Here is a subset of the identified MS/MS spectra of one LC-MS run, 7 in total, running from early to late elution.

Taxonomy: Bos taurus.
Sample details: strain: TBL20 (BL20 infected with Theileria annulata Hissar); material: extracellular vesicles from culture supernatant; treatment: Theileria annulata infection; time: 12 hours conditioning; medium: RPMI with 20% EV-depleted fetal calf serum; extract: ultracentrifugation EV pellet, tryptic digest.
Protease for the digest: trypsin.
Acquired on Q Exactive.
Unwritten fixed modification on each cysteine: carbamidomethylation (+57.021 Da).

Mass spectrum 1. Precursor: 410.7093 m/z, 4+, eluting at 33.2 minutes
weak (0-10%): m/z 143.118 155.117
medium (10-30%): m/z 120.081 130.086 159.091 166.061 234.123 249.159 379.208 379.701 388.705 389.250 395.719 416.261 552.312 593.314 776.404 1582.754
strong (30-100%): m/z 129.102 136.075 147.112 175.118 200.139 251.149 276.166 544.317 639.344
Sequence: IHQENELHSYLTR (99%)
Mods: none
Observed mass: 1638.808 Da
What each peak is: y1 +R (175.118); y2 +T (276.166); y3 +L (389.250); y4 +Y (552.312); y5 +S (639.344); y6 +H (776.404); y6²⁺ (388.705); b2 +IH (251.149); b3 +Q (379.208); y6-H2O²⁺ (379.701); Y immonium (136.075)

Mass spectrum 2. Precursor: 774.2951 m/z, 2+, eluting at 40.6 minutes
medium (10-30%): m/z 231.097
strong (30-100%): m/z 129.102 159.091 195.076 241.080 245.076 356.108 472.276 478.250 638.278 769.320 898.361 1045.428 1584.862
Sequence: EEDEFEMCTTEK (90%)
Mods: only the fixed ones
Protein match: Integrin subunit alpha 4 (ITGA4, F1MEF6)
Protein positions: 793-804
Observed mass: 1546.576 Da
What each peak is: y4 (478.250); y5 +C (638.278); y6 +M (769.320); y7 +E (898.361); y8 +F (1045.428); y1-H2O (129.102); b2-H2O (241.080); b3-H2O (356.108); a2 (231.097); int(ED) (245.076)

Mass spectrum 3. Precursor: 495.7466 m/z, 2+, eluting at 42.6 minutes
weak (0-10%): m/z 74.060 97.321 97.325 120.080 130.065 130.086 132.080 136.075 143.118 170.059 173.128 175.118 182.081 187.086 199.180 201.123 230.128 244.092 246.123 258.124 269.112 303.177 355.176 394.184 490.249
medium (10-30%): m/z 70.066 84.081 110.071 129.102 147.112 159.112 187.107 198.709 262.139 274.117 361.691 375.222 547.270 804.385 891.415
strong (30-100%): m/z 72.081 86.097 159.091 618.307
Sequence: VSWAGDLDK (99%)
Mods: none
Protein match: Myelin protein zero-like protein 1 (MPZL1, Q32PI9)
Protein positions: 107-115
Observed mass: 989.479 Da
What each peak is: y1 +K (147.112); y2 +D (262.139); y3 +L (375.222); y4 +D (490.249); y5 +G (547.270); y6 +A (618.307); y7 +W (804.385); y8 +S (891.415); b2 +VS (187.107); y1-H2O (129.102); y1-NH3 (130.086); y7-NH3²⁺ (394.184); b3-H2O (355.176); a2 (159.112); int(WA-CO) (230.128); int(AGD) (244.092); int(SW-CO) (246.123); int(WA) (258.124); int(SW) (274.117); V immonium (72.081); K-NH3 immonium (84.081); L/I immonium (86.097); W immonium (159.091)

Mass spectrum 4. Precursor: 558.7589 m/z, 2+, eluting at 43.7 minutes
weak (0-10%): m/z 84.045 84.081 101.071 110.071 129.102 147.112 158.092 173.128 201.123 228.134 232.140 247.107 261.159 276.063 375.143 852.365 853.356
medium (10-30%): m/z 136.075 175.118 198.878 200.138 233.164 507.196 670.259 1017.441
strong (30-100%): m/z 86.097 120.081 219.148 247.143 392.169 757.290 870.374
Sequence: VFLSYDCGR (99%)
Mods: only the fixed ones
Observed mass: 1115.503 Da
What each peak is: y1 +R (175.118); y2 +G (232.140); y3 +C (392.169); y4 +D (507.196); y5 +Y (670.259); y6 +S (757.290); y7 +L (870.374); y8 +F (1017.441); b2 +VF (247.143); y1-NH3 (158.092); y3-NH3 (375.143); y7-H2O (852.365); y7-NH3 (853.356); a2 (219.148); int(LS-CO) (173.128); int(LS) (201.123); int(FL-CO) (233.164); int(FL) (261.159); int(DC) (276.063); L/I immonium (86.097); F immonium (120.081); Y immonium (136.075)

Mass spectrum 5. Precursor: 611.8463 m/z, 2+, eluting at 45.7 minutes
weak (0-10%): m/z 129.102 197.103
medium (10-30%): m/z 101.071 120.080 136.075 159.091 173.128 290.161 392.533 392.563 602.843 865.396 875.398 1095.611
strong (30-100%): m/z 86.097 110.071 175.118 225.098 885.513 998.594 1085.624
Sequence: HSIGQLLLADR (90%)
Mods: none
Protein match: Sodium-dependent multivitamin transporter (SLC5A6, F1MN65)
Protein positions: 54-64
Observed mass: 1221.678 Da
What each peak is: y1 +R (175.118); y8 (885.513); y9 +I (998.594); y10 +S (1085.624); b2 +HS (225.098); a2 (197.103); precursor-H2O²⁺ (602.843); L/I immonium (86.097); Q immonium (101.071); H immonium (110.071)

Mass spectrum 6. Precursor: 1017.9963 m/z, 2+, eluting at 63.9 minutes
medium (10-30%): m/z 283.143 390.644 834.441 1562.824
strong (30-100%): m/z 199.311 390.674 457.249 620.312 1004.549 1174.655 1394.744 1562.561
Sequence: FYNSEGYGLGLTLYPQGR (90%)
Mods: none
Protein match: Meprin A subunit (MEP1A, F1MSW0)
Protein positions: 459-476
Observed mass: 2033.978 Da
What each peak is: y4 (457.249); y5 +Y (620.312); y7 +TL (834.441); y9 +GL (1004.549); y11 +GL (1174.655); y13 +GY (1394.744); a2 (283.143)

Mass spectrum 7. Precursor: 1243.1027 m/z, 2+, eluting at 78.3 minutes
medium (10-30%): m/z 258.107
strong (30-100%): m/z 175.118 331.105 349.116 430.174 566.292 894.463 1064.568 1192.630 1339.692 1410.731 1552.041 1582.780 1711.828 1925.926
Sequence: SCTVLNVEGDAFGAGLLQSYLDR (90%)
Mods: only the fixed ones
Protein match: Neutral amino acid transporter B(0) (SLC1A5, Q95JC7)
Protein positions: 465-487
Observed mass: 2484.191 Da
What each peak is: y1 +R (175.118); y4 +YLD (566.292); y7 +LQS (894.463); y9 +GL (1064.568); y11 +GA (1192.630); y12 +F (1339.692); y13 +A (1410.731); y15 +GD (1582.780); y16 +E (1711.828); b3 +SCT (349.116); b3-H2O (331.105); b4-H2O (430.174)